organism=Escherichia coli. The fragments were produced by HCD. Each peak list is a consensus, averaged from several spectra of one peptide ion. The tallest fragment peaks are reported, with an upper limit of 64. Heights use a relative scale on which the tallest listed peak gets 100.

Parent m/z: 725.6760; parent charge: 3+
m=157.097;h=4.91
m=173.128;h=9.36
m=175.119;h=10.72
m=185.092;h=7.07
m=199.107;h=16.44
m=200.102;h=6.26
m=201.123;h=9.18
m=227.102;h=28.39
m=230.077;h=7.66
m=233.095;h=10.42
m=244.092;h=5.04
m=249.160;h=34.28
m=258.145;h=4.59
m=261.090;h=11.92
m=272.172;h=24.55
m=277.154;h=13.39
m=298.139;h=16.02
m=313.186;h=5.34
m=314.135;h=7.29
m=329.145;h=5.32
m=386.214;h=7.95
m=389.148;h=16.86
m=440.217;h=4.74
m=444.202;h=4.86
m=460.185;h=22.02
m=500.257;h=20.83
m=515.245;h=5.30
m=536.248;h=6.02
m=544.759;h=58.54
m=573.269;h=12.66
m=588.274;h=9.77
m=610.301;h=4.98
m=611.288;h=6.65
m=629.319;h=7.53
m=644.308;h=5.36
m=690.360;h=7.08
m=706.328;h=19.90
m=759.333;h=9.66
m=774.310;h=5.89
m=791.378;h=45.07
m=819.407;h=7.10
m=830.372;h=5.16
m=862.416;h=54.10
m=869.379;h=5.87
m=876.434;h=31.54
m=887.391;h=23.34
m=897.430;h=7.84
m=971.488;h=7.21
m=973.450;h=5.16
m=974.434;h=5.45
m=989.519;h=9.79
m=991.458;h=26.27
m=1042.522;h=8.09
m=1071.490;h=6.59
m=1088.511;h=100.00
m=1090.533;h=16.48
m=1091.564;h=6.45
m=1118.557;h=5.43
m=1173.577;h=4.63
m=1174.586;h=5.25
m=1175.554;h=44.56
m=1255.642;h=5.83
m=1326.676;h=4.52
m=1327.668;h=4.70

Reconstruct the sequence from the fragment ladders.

Precursor (3+) at m/z 725.6760: neutral mass 2174.006 Da.

y series, C-terminal end first, starting from the mass of water plus a proton (19.018):
y1 175.119: +156.101 = R
y2 272.172: +97.053 = P
y3 386.214: +114.042 = N
y4 500.257: +114.043 = N
y6 791.378: +291.121 = a gap that could be Q + Y
y7 862.416: +71.038 = A
y8 991.458: +129.042 = E
y9 1088.511: +97.053 = P
Going from the last y ion to the whole peptide (MH+): 1086.50 = residues not identified by this step

Take a proton (1.007) as the start and read the b series from the N-terminus:
b2 261.090: +260.083 = a gap that could be E + M
b3 389.148: +128.058 = Q
b4 460.185: +71.037 = A
b5 573.269: +113.084 = L/I
b6 644.308: +71.039 = A
b7 759.333: +115.025 = D
b8 830.372: +71.039 = A
b9 887.391: +57.019 = G

Joining the ladders at b 887.391 and y 1088.511: 200.12 = a gap that could be L/I + S, or T + V

Result: {260.083}QALADAG{200.12}PEA{291.121}NNPR, incomplete where a mass is shown. I and L are not distinguished.

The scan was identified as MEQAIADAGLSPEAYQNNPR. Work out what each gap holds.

- ME: calculated 260.083, observed 260.083
- LS: calculated 200.116, observed 200.12
- YQ: calculated 291.122, observed 291.121
Whole peptide: calculated 2174.006 Da, measured 2174.006.

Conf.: 99%
Identified fragments: 157.097 SP-CO internal, 173.128 LS-CO internal, 175.119 y1, 185.092 SP internal, 199.107 PE-CO internal, 200.102 QA internal, 201.123 LS internal, 227.102 PE internal, 233.095 a2, 244.092 DAG internal, 258.145 GLS internal, 261.090 b2, 272.172 y2, 298.139 PEA internal, 313.186 QAI internal, 314.135 SPE internal, 329.145 EQA internal, 386.214 y3, 389.148 b3, 460.185 b4, 500.257 y4, 536.248 y9-NH3++, 544.759 y9++, 573.269 b5, 588.274 y10++, 611.288 y5-NH3, 644.308 b6, 759.333 b7, 791.378 y6, 830.372 b8, 862.416 y7, 869.379 b9-H2O, 887.391 b9, 973.450 y8-H2O, 974.434 y8-NH3, 991.458 y8, 1071.490 y9-NH3, 1088.511 y9